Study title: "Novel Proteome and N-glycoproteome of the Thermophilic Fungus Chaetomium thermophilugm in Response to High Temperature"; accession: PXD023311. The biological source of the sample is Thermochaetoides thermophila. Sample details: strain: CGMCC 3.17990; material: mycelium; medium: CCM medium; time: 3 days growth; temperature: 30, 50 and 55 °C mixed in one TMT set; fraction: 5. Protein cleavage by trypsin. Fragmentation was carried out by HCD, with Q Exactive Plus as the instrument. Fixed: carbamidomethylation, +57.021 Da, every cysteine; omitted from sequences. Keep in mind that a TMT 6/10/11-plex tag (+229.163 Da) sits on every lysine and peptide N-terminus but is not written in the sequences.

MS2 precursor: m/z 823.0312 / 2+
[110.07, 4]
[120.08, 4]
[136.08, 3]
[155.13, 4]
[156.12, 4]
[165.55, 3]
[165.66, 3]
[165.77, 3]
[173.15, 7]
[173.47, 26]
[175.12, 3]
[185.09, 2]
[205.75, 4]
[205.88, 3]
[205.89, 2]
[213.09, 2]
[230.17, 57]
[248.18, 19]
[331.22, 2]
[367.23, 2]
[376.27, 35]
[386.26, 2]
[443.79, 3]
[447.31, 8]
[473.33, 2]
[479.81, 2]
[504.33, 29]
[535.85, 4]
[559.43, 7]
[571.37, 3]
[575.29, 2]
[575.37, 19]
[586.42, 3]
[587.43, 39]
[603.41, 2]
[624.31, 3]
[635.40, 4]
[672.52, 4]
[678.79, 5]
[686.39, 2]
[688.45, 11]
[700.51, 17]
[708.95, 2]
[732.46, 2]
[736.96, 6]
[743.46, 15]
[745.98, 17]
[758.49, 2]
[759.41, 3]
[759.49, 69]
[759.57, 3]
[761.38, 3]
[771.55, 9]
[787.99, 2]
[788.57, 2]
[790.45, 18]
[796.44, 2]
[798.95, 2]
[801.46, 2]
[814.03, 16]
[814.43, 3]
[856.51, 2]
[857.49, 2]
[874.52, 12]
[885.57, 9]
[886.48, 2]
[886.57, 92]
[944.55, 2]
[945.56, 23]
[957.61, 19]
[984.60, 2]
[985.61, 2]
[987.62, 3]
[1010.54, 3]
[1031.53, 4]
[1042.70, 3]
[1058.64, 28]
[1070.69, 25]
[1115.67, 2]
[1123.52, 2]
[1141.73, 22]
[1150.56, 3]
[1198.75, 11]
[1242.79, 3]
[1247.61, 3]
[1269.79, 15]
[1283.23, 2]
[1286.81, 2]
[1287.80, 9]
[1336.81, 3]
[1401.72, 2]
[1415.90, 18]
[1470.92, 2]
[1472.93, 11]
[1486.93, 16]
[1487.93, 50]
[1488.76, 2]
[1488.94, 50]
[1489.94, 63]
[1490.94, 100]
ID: KIADALAGAK
Probability correct: 99%
Precursor mass error: -3.9 ppm; Intensity explained: 50%; Cleavages seen: 9 of 9; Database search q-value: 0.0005; From protein: Putative thiamin pyrophosphate binding protein (CTHT_0021400, G0S3I7); Taxon: Chaetomium thermophilum; Observed mass: 1644.048 Da
Ions assigned:
* 886.57 = b4
* 759.49 = y6
* 230.17 = whole tag
* 587.43 = b1
* 376.27 = y1
* 504.33 = y3
* 1058.64 = y9
* 1070.69 = b6
* 945.56 = y8
* 1141.73 = b7
* 957.61 = b5
* 575.37 = y4
* 700.51 = b2
* 814.03 = p-H2O++
* 1269.79 = b9
* 874.52 = y7
* 688.45 = y5
* 1198.75 = b8
* 771.55 = b3
* 447.31 = y2
* 559.43 = a1
* 635.40 = b9++
* 672.52 = a2
* 535.85 = b6++
* 1042.70 = a6
* 571.37 = b7++
* 857.49 = y7-NH3
* 856.51 = y7-H2O